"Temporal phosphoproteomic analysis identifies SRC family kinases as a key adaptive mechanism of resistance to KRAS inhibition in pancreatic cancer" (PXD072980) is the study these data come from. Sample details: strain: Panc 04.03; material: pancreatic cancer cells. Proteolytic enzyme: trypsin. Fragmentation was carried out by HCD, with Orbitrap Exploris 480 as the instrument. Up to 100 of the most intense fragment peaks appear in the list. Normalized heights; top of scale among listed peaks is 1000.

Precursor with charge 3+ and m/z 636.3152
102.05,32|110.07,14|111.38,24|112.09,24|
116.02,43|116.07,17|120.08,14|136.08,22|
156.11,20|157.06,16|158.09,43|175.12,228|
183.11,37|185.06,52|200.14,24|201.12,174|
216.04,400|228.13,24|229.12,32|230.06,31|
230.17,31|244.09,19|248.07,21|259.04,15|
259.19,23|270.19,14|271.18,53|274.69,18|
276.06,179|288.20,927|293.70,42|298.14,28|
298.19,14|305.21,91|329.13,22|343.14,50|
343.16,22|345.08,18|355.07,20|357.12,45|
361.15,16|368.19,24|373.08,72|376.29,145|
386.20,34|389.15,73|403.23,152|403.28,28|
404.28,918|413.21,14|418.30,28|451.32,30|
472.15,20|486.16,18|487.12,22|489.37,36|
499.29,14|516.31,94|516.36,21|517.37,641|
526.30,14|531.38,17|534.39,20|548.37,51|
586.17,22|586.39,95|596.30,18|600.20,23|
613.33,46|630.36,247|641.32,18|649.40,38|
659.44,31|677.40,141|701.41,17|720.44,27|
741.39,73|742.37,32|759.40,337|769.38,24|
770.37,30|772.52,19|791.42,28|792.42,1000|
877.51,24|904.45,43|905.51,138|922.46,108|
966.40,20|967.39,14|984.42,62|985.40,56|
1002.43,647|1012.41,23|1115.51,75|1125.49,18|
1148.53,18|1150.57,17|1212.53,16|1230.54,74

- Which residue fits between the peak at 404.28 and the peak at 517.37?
  The observed gap, 113.09, agrees with the residue mass of leucine or isoleucine (L/I), 113.08.

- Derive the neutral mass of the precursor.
  First m/z − 1.00728, then × 3: 1905.924 Da.

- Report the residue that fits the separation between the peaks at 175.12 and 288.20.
  They sit 113.08 apart, and that matches leucine or isoleucine (L/I) (residue mass 113.08).

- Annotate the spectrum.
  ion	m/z
y1 +R	175.12
y2 +L	288.20
y3 +D	403.23
y4 +L	516.31
y5 +N	630.36
y6 +E	759.40
y7 +Y(+79.97)	1002.43
y8 +I	1115.51
y9 +D	1230.54
b1 +(+304.21)-V	404.28
b2 +I	517.37
b3 +C(+57.02)	677.40
b4 +D	792.42
b5 +I	905.51
b6 +Y(+79.97)	1148.53
y1-NH3	158.09
y2-H2O	270.19
y2-NH3	271.18
y3-NH3	386.20
y4-NH3	499.29
y5-NH3	613.33
y6-H2O	741.39
y6-NH3	742.37
y7-H2O	984.42
y7-NH3	985.40
y9-H2O	1212.53
a1	376.29
a2	489.37
a3	649.40
a5	877.51
NL-CO internal	200.14
DI-CO internal	201.12
NL internal	228.13
DI internal	229.12
EN internal	244.09
C(+57.02)D-CO internal	248.07
C(+57.02)D internal	276.06
IY(+79.97)-CO internal	329.13
NLD internal	343.16
Y(+79.97)E-CO internal	345.08
Y(+79.97)E-H2O internal	355.07
IY(+79.97) internal	357.12
Y(+79.97)E internal	373.08
IC(+57.02)D internal	389.15
DIY(+79.97) internal	472.15
IY(+79.97)E internal	486.16
Y(+79.97)EN internal	487.12
IY(+79.97)EN internal	600.20
immonium E	102.05
immonium R-NH3	112.09
immonium Y	136.08
immonium Y(ph)	216.04
tag ion	305.21

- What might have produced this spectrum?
  (+304.21)-VIC(+57.02)DIY(+79.97)ENLDLR (confidence 0.99)